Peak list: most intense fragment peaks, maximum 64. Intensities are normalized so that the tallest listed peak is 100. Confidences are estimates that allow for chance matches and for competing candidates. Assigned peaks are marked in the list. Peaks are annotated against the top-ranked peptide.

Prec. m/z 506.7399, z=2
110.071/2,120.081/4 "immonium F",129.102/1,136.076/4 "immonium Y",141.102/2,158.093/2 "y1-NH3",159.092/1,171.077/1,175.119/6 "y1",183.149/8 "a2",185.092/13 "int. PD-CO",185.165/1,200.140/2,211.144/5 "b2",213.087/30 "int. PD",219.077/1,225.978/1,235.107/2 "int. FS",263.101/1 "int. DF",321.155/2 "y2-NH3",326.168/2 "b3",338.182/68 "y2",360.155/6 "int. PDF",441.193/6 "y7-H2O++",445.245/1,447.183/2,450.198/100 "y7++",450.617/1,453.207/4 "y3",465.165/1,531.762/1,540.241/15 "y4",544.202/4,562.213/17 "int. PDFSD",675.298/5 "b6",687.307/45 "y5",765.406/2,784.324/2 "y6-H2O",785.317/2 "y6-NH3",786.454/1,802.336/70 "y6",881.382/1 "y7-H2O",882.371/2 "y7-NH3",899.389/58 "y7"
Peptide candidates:
1. IPDFSDYR: 99%
Monoisotopic mass: 1011.4662 Da; Cleavages seen: 7 of 7; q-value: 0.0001; Precursor neutral mass: 1011.465 Da; Residues the ladder does not order: none

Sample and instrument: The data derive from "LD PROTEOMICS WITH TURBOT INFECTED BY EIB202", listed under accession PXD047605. Sample: Scophthalmus maximus. The sample: material: liver lipid droplets; time: 48 hours post-injection; treatment: PBS injection (control). Cleavage enzyme: trypsin. MS/MS on Q Exactive HF, fragmentation by HCD.